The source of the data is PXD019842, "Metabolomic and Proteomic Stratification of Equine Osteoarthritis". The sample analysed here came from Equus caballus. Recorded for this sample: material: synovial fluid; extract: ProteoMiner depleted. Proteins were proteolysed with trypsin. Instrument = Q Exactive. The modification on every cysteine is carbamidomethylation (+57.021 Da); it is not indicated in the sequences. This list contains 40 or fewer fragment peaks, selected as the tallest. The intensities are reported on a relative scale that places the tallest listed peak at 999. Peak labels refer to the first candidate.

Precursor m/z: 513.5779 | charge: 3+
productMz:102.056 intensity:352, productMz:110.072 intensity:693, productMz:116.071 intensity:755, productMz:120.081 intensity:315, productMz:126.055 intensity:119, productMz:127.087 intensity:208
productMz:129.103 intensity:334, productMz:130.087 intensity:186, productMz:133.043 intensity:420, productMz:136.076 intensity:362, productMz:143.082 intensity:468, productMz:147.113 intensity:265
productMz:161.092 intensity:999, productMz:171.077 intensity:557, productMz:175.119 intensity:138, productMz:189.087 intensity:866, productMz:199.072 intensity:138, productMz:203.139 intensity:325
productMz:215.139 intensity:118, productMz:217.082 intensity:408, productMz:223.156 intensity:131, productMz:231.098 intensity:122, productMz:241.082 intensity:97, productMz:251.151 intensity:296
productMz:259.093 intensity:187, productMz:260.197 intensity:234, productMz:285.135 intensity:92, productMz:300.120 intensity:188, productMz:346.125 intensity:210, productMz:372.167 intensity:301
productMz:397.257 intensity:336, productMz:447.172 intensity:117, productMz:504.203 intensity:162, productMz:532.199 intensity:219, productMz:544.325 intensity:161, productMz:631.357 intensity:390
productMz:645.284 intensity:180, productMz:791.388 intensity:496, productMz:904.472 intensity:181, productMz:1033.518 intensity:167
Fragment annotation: 147.113 -> y1 +K; 260.197 -> y2 +L; 397.257 -> y3 +H; 544.325 -> y4 +F; 631.357 -> y5 +S; 791.388 -> y6 +C; 904.472 -> y7 +I; 1033.518 -> y8 +E; 189.087 -> b2 +TS; 129.103 -> y1-H2O; 130.087 -> y1-NH3; 171.077 -> b2-H2O; 161.092 -> a2; 199.072 -> SE-H2O internal; 217.082 -> SE internal; 223.156 -> HL-CO internal; 231.098 -> EE-CO internal; 241.082 -> EE-H2O internal; 251.151 -> HL internal; 259.093 -> EE internal; 285.135 -> FH internal; 346.125 -> SEE internal; 372.167 -> SFH internal; 447.172 -> TSEE internal; 532.199 -> CSFH internal; 102.056 -> imm E; 110.072 -> imm H; 120.081 -> imm F; 133.043 -> imm C(cam)
Leading candidate: TSTSEEICSFHLK (prob. 99%)
Modifications: only the fixed ones | Calculated mass: 1537.7083 Da | Share of listed intensity explained: 75% | Bond coverage: 9 of 12 | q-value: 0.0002 | Order not shown by the fragments: T1-S2, T3-E5